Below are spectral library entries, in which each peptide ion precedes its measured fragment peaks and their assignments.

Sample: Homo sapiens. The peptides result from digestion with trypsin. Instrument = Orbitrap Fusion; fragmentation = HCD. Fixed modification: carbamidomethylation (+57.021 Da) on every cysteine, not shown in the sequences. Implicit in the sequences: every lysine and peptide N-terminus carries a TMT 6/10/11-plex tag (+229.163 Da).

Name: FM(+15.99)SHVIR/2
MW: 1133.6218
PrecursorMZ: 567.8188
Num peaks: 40
110.071 29 imm. H
173.458 24
175.119 86 y1
230.170 64 intact tag
248.181 73
271.176 13 y2-NH3
342.687 28
349.243 130 a1
357.233 15
360.688 15
371.253 14
374.686 24 b4 2+
376.275 24
377.239 17 b1
392.221 23
524.330 14 y4
527.308 29
535.320 45
535.819 999 parent-CH4SO 2+
559.308 16 parent-NH3 2+
560.308 40
561.641 14
611.363 12 y5
619.330 15
684.367 34 b4-CH4SO
694.401 25 y6-CH4SO
715.388 12
748.368 16 b4
783.435 31 b5-CH4SO
841.467 19
847.432 15 b5
896.522 26 b6-CH4SO
912.505 24
913.504 44
914.509 49
915.514 60
960.519 12 b6
977.502 18
978.502 19
980.515 21
Match probability: 99%

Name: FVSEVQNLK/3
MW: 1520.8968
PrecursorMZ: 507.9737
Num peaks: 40
101.071 77 imm. Q
102.055 58 imm. E
110.071 76
173.460 32
183.113 32
226.082 32
228.134 33 int. VQ
230.170 131 intact tag
290.195 36
294.145 34
347.708 72
357.229 49
376.275 658 y1
377.239 71 b1
395.204 43
442.323 91
476.307 147 b2
489.360 292 y2
545.329 114 b3-H2O
563.339 150 b3
586.377 108 y3-NH3
592.330 40
603.403 383 y3
617.418 35
663.368 115
664.386 155 a4
674.371 83 b4-H2O
680.337 52
691.380 45
692.382 999 b4
697.409 75
714.435 196 y4-NH3
731.462 95 y4
742.430 35
763.458 50 a5
776.452 47
791.451 266 b5
827.406 37
919.509 72 b6
1033.553 36 b7
Match probability: 99%